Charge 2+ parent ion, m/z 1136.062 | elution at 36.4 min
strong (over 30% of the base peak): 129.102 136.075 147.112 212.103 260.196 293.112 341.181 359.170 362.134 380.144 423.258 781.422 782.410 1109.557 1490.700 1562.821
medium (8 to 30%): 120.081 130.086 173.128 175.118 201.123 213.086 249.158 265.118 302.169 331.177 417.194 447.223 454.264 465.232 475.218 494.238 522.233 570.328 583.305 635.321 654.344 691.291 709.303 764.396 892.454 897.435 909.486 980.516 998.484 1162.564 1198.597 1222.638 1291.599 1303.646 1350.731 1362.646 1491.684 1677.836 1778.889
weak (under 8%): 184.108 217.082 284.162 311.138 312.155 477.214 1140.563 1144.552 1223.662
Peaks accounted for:
| m/z | ion |
|---|---|
| 120.081 | F immonium |
| 129.102 | y1-18 |
| 130.086 | y1-17 |
| 136.075 | Y immonium |
| 147.112 | y1 |
| 173.128 | int(SI-28) |
| 184.108 | int(PN-28) |
| 201.123 | int(SI) |
| 212.103 | int(PN) |
| 213.086 | int(DP) |
| 217.082 | int(ES) |
| 260.196 | y2 |
| 265.118 | a2 |
| 284.162 | int(SIT-18) |
| 293.112 | b2 |
| 302.169 | int(SIT) |
| 311.138 | int(FY) |
| 341.181 | int(PDK) |
| 359.170 | int(PNF) |
| 362.134 | b3-18 |
| 380.144 | b3 |
| 417.194 | int(SITD) |
| 423.258 | y3 |
| 454.264 | int(PDKI) |
| 475.218 | b4-18 |
| 522.233 | int(PNFY) |
| 570.328 | y4 |
| 583.305 | int(PDKIE) |
| 635.321 | int(PNFYI) |
| 654.344 | int(PDKIEA) |
| 691.291 | b6-18 |
| 709.303 | b6 |
| 764.396 | y6-17 |
| 781.422 | y6 |
| 892.454 | y7-17 |
| 909.486 | y7 |
| 980.516 | y8 |
| 1109.557 | y9 |
| 1144.552 | b10-18 |
| 1162.564 | b10 |
| 1222.638 | y10 |
| 1291.599 | b11 |
| 1350.731 | y11 |
| 1362.646 | b12 |
| 1490.700 | b13 |
| 1562.821 | y13 |
| 1677.836 | y14 |
| 1778.889 | y15 |
Putative IDs:
1. YESITDPDKIEAQPNFYIK	99%
PTMs: none
Elemental formula: C104H155N23O34
Monoisotopic mass: 2270.1107 Da
Intensity explained: 84%
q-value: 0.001

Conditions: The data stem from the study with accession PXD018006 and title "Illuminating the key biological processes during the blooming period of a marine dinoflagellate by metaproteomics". Source species: Prorocentrum donghaiense. Sample details: material: cells (field phytoplankton); setting: coastal sea, dinoflagellate bloom area; extract: tryptic peptides, high-pH reversed-phase fraction. For digestion, trypsin was used. Tandem mass spectra were obtained on Q Exactive HF by means of HCD fragmentation.